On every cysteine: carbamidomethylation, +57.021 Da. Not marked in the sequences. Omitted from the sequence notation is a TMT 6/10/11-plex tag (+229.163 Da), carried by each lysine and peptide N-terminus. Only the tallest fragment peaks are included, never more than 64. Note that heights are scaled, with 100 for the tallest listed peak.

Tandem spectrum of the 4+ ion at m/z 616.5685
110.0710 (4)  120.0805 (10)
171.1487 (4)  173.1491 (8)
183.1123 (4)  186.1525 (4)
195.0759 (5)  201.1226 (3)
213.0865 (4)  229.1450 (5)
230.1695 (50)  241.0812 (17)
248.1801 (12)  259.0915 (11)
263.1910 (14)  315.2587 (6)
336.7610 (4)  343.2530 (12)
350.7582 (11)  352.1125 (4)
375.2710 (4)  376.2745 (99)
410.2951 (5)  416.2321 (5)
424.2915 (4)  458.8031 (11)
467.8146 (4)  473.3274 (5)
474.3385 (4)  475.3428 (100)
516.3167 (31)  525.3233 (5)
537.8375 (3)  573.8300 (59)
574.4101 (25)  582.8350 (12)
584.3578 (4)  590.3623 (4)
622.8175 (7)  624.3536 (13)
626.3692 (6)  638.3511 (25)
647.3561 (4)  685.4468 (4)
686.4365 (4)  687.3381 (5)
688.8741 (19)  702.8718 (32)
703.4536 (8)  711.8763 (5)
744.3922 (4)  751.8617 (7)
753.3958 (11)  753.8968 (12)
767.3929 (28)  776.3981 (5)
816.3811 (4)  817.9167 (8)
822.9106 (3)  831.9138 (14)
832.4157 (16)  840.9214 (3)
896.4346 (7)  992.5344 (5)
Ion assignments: 376.27 y1 | 475.34 y2 | 574.41 y3 | 703.45 y4 | 343.25 b1 | 350.76 b2²⁺ | 424.29 b3²⁺ | 622.82 b6²⁺ | 687.34 b7²⁺ | 751.86 b8²⁺ | 816.38 b9²⁺ | 685.45 y4-H2O | 458.80 b4-H3PO4²⁺ | 516.32 b5-H3PO4²⁺ | 573.83 b6-H3PO4²⁺ | 638.35 b7-H3PO4²⁺ | 702.87 b8-H3PO4²⁺ | 767.39 b9-H3PO4²⁺ | 831.91 b10-H3PO4²⁺ | 896.43 b11-H3PO4²⁺ | 315.26 a1 | 241.08 int. EE-H2O | 259.09 int. EE | 120.08 F immonium | 230.17 intact tag | 832.42 b10-H3PO4²⁺ 13C
Putative peptide: LKFS(+79.97)DDEEEEEVVK
Match probability: 0.99
Also possible: none
Modifications: phosphorylation on S4; Chemical formula: C97[13C]12H175N19[15N]3O39P; Theoretical neutral mass: 2462.2438 Da; Precursor mass error: +0.4 ppm; Matched intensity: 72%; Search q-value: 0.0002; Protein: Protein PRRC2B (PRRC2B, Q5JSZ5); Position in protein: 385-398; Species: Homo sapiens; Precursor neutral mass: 2462.245 Da; Residues the ladder does not order: S4-D6

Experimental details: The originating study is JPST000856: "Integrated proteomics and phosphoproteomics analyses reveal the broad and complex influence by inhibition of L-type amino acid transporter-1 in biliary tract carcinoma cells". The specimen is from Homo sapiens. Experimental condition: strain: HuCCT1; material: biliary tract cancer cells; extract: IMAC phosphopeptide enrichment. The protease here was trypsin. Instrument = Q Exactive.